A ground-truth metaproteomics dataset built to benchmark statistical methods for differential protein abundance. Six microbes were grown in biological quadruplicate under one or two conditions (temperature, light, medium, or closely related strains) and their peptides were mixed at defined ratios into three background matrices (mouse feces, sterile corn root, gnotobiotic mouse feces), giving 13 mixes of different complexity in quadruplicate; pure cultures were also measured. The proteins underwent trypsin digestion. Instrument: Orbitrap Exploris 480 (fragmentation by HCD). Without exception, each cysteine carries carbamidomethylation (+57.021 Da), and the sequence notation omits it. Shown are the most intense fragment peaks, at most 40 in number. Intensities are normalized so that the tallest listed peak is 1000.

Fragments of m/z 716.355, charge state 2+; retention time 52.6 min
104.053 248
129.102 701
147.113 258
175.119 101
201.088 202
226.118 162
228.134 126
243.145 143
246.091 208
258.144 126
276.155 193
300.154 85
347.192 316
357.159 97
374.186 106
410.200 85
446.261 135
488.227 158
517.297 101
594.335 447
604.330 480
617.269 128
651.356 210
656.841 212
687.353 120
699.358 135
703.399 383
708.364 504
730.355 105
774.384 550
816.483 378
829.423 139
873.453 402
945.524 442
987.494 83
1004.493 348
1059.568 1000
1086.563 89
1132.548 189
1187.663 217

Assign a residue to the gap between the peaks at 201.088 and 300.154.
A gap of 99.066 fits valine (V), residue mass 99.068.

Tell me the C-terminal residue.
The residue is arginine (R).

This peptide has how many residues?
Residue count: 13.

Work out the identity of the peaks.
175.12 y1, 687.35 y6, 774.38 y7, 873.45 y8, 1004.49 y9, 1132.55 y10, 201.09 b2, 300.15 b3, 410.20 b4-H2O, 258.14 int(VSA), 104.05 immonium M

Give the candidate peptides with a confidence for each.
EAVQMVSANNNVR
Confidence in the match: 99%
Probable co-eluting peptide: MNKNELVSAVAEK [z=2] - 147.11 y1, 246.09 b2, 276.16 y2, 347.19 y3, 374.19 b3, 446.26 y4, 488.23 b4, 517.30 y5, 604.33 y6, 617.27 b5, 703.40 y7, 730.36 b6, 816.48 y8, 829.42 b7, 945.52 y9, 987.49 b9, 1059.57 y10, 1086.56 b10, 1187.66 y11